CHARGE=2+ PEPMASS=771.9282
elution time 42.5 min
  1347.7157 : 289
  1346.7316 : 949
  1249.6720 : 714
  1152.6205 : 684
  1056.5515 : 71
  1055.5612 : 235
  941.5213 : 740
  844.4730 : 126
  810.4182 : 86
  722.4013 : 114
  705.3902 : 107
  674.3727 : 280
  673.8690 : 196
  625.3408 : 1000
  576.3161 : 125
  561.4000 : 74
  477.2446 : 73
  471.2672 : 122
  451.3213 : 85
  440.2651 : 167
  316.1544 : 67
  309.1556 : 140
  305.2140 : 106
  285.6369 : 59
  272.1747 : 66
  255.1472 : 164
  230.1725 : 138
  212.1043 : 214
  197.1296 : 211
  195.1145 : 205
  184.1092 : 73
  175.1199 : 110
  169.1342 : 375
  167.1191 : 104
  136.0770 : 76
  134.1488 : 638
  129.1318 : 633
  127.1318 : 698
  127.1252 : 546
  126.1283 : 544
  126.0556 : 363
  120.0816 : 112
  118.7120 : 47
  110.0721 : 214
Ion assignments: imm F 120.0816; internal PP-CO 167.1191; a2 169.1342; y1 175.1199; internal PN-CO 184.1092; internal PP 195.1145; b2 197.1296; internal PN 212.1043; y2-NH3 255.1472; y2 272.1747; internal PPN 309.1556; y4 440.2651; y9++ 471.2672; internal PPNPAV 576.3161; y12++ 625.3408; y13++ 673.8690; y6 674.3727; y14++ 722.4013; y8 844.4730; y9 941.5213; y10 1055.5612; y11 1152.6205; y12 1249.6720; y13 1346.7316
Assignment: VPPPPNPAVSFPAPR, almost certain
Molecular formula: C73H111N19O18; Bonds covered: 11 of 14; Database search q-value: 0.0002; Species: Mus musculus; Termini: one end was not made by the enzyme; Order not fixed by the main ion series: A8-V9, S10-F11, P12-A13

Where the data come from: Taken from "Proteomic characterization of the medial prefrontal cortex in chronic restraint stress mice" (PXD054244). The biological material was derived from Mus musculus. Sample details: material: medial prefrontal cortex. The digestion used trypsin. These spectra were measured on Orbitrap Fusion Lumos.